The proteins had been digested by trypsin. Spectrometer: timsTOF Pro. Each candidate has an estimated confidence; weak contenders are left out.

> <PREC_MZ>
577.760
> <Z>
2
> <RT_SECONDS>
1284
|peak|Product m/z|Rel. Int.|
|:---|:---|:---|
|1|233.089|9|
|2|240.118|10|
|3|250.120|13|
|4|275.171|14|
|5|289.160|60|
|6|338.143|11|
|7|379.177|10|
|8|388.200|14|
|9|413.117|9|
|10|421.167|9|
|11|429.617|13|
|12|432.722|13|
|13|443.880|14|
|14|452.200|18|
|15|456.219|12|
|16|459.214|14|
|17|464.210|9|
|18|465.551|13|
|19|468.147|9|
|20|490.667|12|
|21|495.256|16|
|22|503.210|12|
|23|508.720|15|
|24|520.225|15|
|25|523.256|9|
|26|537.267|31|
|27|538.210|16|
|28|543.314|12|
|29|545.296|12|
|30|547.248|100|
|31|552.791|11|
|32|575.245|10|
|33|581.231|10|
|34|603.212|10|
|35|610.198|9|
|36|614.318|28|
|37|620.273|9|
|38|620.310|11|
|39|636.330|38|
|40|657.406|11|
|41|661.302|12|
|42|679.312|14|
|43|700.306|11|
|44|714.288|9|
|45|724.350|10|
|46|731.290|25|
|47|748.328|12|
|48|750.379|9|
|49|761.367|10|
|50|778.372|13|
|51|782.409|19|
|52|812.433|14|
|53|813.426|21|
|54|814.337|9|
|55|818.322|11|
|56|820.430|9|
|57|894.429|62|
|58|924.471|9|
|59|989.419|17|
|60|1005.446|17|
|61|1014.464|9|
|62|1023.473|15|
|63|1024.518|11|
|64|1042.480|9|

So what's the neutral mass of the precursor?
A neutral mass of 1153.505 Da follows from (m/z − 1.00728) × 2.

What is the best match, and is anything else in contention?
MEGSNVDFQK
Conf.: 99%

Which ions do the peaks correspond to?
275.171 = y2; 537.267 = y4; 636.330 = y5; 750.379 = y6; 894.429 = y8; 1023.473 = y9

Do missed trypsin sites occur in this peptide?
No site was missed.

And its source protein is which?
Uncharacterized protein (A0A674EPZ0, Salmo trutta), residues 55 to 64.